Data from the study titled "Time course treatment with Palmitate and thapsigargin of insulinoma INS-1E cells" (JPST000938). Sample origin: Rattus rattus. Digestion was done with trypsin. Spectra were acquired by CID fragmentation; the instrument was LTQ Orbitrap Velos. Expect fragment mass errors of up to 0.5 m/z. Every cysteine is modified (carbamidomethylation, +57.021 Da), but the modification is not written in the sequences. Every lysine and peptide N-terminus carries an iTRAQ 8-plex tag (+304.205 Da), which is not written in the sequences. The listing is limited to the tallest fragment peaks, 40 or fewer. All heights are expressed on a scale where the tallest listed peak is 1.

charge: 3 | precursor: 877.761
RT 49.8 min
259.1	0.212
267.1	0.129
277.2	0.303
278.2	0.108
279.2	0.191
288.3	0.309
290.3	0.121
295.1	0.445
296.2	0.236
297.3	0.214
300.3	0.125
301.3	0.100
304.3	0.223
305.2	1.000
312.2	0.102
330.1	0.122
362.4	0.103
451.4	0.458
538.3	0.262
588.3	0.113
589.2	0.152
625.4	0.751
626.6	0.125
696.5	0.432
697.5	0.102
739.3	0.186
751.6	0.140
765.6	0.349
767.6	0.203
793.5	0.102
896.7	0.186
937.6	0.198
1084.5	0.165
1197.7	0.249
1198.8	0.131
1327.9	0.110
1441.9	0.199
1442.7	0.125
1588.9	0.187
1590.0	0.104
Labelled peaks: y1 = 451.4, y2 = 538.3, y3 = 625.4, y4 = 696.5, y5 = 767.6, y6 = 896.7, b1 = 362.4, b3 = 588.3, b3++ = 295.1, b4 = 751.6, b6 = 937.6, b7 = 1084.5, b8 = 1197.7, b10 = 1441.9, b11 = 1588.9, y11-H2O++ = 765.6, y3 iso1 = 626.6, y4 iso1 = 697.5, b8 iso1 = 1198.8, b11 iso1 = 1590.0
ID: GPEYDAFLDEFM[+15.9949]EAASSK
Assignment confidence: near certain
Mods: oxidation on M12; Bonds covered: 14 of 17; Residues whose order the peaks leave open: P2-E3, D5-A6, D9-E10